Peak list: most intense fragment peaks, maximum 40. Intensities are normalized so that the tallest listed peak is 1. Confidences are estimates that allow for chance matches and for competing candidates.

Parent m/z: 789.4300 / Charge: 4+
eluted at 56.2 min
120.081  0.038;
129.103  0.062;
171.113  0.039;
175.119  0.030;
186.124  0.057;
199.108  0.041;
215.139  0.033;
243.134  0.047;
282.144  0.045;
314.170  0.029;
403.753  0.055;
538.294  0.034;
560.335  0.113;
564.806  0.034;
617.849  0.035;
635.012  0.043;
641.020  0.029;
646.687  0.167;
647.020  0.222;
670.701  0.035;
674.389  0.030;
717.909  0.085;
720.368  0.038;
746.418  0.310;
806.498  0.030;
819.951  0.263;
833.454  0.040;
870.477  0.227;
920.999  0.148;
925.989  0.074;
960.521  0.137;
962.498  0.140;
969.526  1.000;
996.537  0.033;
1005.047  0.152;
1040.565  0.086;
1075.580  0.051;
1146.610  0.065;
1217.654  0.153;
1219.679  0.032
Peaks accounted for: {"175.119": "y1", "806.498": "y7", "403.753": "y7²⁺", "560.335": "y10²⁺", "617.849": "y11²⁺", "674.389": "y12²⁺", "717.909": "y13²⁺", "746.418": "y14²⁺", "819.951": "y15²⁺", "870.477": "y16²⁺", "920.999": "y17²⁺", "969.526": "y18²⁺", "646.687": "y18³⁺", "1005.047": "y19²⁺", "1040.565": "y20²⁺", "186.124": "b2", "720.368": "b7", "833.454": "b8", "962.498": "b9", "1075.580": "b10", "538.294": "b10²⁺", "1146.610": "b11", "1217.654": "b12", "960.521": "y18-H2O²⁺", "996.537": "y19-NH3²⁺", "564.806": "b11-H2O²⁺", "171.113": "internal PT-CO", "199.108": "internal PT", "215.139": "internal LE-CO", "243.134": "internal LE", "314.170": "internal ALE", "120.081": "immonium F", "647.020": "y18³⁺ M+1"}
Match: GKFSQTALELAAPTTFGSLDELAPPRPLAR
Posterior probability: 99%
Molecular formula: C142H228N38O43 | Taxon: Homo sapiens

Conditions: Sample organism: Homo sapiens. Fragmentation method: HCD.